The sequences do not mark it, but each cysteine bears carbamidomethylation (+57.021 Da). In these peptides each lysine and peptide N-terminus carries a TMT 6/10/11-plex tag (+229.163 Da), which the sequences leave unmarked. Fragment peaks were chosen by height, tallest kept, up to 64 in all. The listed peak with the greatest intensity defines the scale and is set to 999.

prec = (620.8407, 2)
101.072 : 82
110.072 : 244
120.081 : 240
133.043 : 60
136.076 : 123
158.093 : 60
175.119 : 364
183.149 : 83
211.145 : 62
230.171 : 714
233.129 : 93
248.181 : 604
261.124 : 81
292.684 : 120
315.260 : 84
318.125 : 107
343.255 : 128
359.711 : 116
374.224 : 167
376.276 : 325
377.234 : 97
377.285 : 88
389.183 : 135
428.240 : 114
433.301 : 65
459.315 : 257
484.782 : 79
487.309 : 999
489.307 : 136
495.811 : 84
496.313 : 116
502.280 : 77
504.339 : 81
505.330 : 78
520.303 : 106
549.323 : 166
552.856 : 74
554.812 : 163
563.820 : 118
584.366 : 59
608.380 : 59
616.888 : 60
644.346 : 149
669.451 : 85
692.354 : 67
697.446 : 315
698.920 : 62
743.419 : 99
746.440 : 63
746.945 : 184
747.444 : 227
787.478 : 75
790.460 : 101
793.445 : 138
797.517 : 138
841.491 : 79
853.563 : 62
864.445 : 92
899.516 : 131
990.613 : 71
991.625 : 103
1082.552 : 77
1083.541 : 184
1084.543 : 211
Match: FATPFLCR (confidence 0.90)
Precursor error: +2.5 ppm
Cleavages seen: 4 of 7
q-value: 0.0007
Observed mass: 1239.667 Da
Order taken from the database: A2-T3, P4-F5, L6-C7
Peak assignments: F immonium (120.081) | C(cam) immonium (133.043) | y1-NH3 (158.093) | y1 (175.119) | whole tag (230.171) | y2-NH3 (318.125) | b1 (377.234) | b3 (549.323) | y5 (692.354) | b5 (793.445) | y7 (864.445)

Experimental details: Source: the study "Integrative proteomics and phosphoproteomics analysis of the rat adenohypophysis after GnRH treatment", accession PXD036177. Organism of origin: Rattus norvegicus. Sample conditions: material: adenohypophysis; multiplexed conditions: negative control and GnRH (gonadorelin) treated. Cleaved with trypsin. MS2 spectra: HCD, acquired on Q Exactive HF.